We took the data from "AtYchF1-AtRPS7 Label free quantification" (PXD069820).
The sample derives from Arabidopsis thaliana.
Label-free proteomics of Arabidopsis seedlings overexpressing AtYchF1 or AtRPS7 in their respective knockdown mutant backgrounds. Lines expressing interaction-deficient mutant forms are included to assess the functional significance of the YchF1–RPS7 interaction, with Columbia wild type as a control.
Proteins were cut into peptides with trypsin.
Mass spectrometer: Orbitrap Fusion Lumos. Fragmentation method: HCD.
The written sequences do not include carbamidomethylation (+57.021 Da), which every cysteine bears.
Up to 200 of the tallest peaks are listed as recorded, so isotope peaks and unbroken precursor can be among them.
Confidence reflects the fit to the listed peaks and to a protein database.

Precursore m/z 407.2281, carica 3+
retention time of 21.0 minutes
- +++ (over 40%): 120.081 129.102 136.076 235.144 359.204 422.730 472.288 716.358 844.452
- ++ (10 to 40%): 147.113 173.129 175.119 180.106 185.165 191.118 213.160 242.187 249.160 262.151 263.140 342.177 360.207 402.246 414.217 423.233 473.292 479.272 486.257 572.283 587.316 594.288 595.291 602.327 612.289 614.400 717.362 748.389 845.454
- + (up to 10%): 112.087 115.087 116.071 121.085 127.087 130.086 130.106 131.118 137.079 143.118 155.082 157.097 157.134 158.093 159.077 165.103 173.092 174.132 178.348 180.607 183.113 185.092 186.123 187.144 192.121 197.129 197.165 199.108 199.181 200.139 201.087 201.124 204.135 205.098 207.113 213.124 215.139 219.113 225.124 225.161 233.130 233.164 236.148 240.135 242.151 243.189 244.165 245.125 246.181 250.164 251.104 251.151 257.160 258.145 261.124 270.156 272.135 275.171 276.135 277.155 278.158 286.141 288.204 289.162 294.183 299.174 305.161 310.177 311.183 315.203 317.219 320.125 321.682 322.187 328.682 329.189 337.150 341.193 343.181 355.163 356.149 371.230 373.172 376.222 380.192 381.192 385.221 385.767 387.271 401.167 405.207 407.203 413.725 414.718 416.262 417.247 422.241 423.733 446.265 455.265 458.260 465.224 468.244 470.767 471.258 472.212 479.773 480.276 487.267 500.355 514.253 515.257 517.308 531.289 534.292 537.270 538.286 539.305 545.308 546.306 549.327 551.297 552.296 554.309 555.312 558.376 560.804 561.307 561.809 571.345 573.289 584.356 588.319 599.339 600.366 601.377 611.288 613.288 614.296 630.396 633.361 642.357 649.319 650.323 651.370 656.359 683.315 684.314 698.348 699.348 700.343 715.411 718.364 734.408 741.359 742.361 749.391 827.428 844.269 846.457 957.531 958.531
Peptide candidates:
1. VYLKEDLPSR (0.99)
Calculated monoisotopic mass: 1218.6608 Da
Bonds covered: 9 of 9
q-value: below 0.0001
Neutral mass: 1218.662 Da
Assignments:
112.09 Imm-R-NH3
136.08 Imm-Y
137.08 Imm-Y M+1
157.10 int. PS-CO
158.09 y1-NH3
175.12 y1
180.11 y3^2
180.61 y3^2 M+1
185.09 int. PS
235.14 a2
236.15 a2 M+1
240.14 int. KE-H2O
242.19 int. LK
243.19 int. LK M+1
249.16 int. YL-CO
250.16 int. YL-CO M+1
258.15 int. KE
262.15 y2
263.14 b2
277.16 int. YL
341.19 y3-H2O
342.18 y3-NH3
343.18 y3-NH3 M+1
355.16 int. KED-H2O
359.20 y3
360.21 y3 M+1
371.23 int. LKE
373.17 int. KED
376.22 b3
413.73 y7-H2O^2
414.22 y7-NH3^2
414.72 y7-NH3^2 M+1
422.73 y7^2
423.23 y7^2 M+1
423.73 y7^2 M+2
455.27 y4-NH3
471.26 b8-NH3^2
472.29 y4
473.29 y4 M+1
479.27 y8^2
479.77 y8^2 M+1
480.28 y8^2 M+2
486.26 int. LKED
534.29 int. YLKE
560.80 y9^2
561.31 y9^2 M+1
561.81 y9^2 M+2
587.32 y5
588.32 y5 M+1
633.36 b5
698.35 y6-H2O
699.35 y6-H2O M+1
716.36 y6
717.36 y6 M+1
718.36 y6 M+2
748.39 b6
749.39 b6 M+1
827.43 y7-NH3
844.45 y7
845.45 y7 M+1
846.46 y7 M+2
957.53 y8
958.53 y8 M+1
Further peaks fit a co-eluting peptide: AFGDFQK (2+, m/z 406.70): y1 147.11, b2 219.11, y2 275.17, b3 276.14, y3 422.24, y4 537.27, y5 594.29, y6 741.36